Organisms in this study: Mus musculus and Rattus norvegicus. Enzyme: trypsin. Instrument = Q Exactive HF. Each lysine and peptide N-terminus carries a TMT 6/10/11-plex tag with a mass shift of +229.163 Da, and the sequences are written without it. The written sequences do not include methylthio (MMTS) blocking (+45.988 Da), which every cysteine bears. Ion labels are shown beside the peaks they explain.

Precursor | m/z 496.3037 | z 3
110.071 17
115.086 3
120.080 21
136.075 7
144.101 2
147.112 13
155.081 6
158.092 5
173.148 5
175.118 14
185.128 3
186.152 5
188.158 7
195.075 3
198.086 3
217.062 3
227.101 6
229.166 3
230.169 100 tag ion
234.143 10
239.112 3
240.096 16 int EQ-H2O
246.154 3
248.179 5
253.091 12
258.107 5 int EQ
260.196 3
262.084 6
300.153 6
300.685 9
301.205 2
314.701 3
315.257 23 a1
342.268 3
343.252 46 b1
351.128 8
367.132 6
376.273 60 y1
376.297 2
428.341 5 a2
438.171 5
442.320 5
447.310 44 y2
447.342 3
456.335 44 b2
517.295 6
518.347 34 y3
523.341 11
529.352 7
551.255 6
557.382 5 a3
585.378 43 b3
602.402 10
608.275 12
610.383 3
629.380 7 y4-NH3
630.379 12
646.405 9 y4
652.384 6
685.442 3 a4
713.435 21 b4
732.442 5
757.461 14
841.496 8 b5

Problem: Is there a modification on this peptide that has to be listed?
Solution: No, none.

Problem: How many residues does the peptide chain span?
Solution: The peptide has 9 residues.

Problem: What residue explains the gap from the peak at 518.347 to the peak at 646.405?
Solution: With a residue mass of 128.059, glutamine (Q) matches the gap of 128.058.

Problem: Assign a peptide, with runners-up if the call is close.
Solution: ILEQQQAAK, probability 0.99

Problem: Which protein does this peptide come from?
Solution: Uncharacterized protein C19orf47 homolog (Q8R3Y5, Mus musculus), residues 215 to 223; number of other genes with the same peptide: 4.

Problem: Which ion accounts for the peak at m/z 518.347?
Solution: At m/z 518.347 the ion is y3, which denotes the last 3 residues (AAK), charge 1+.